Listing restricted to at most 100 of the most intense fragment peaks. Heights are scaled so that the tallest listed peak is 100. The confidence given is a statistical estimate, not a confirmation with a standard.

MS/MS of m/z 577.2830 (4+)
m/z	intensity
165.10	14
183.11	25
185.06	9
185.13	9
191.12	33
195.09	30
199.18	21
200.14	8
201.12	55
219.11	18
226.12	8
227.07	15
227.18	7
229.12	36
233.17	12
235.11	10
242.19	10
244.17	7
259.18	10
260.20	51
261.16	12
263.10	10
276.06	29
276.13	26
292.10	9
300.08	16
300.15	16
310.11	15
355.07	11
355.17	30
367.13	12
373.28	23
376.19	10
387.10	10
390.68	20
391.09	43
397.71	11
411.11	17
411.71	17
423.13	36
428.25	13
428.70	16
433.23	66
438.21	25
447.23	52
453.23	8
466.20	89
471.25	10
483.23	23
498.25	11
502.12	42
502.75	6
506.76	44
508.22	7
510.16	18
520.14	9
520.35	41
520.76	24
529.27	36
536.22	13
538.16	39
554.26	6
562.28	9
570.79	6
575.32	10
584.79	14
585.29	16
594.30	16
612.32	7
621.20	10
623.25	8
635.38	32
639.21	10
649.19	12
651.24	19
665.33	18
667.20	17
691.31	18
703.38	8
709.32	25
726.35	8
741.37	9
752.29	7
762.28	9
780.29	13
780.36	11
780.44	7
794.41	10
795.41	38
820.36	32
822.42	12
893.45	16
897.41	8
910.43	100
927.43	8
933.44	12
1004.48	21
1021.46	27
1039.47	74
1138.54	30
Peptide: HGDGVKDIAFQVEDC(cam)DFIIK [99%]
Modifications: carbamidomethylation on C15
Formula: C102H156N26O33S
Theoretical neutral mass: 2305.1049 Da
Error: -0.9 ppm
Share of listed intensity explained: 50%
Bonds covered: 17 of 19
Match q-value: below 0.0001
Protein's organism: Dicentrarchus labrax
Order not fixed by the main ion series: H1-G2, I19-K20
Annotated peaks:
- b2, 195.09
- y2-H2O, 242.19
- y2, 260.20
- b3-H2O, 292.10
- int. DIA, 300.15
- b3, 310.11
- b7++, 355.17
- b4, 367.13
- y3, 373.28
- int. DFI, 376.19
- int. DC(cam)D, 391.09
- b8++, 411.71
- int. C(cam)DF, 423.13
- int. KDIA, 428.25
- a5, 438.21
- b9++, 447.23
- b5, 466.20
- int. EDC(cam)D, 520.14
- y4, 520.35
- b10++, 520.76
- int. C(cam)DFI, 536.22
- int. DC(cam)DF, 538.16
- b11++, 584.79
- b11++ 13C, 585.29
- b6, 594.30
- y5, 635.38
- b7-H2O, 691.31
- b7, 709.32
- a8, 794.41
- y6, 795.41
- b8, 822.42
- b9, 893.45
- y7, 910.43
- y8-H2O, 1021.46
- y8, 1039.47
- y9, 1138.54

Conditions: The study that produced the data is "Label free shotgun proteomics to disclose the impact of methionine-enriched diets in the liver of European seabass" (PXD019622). Sample from Dicentrarchus labrax. The protease used was trypsin. Acquisition instrument: Q Exactive.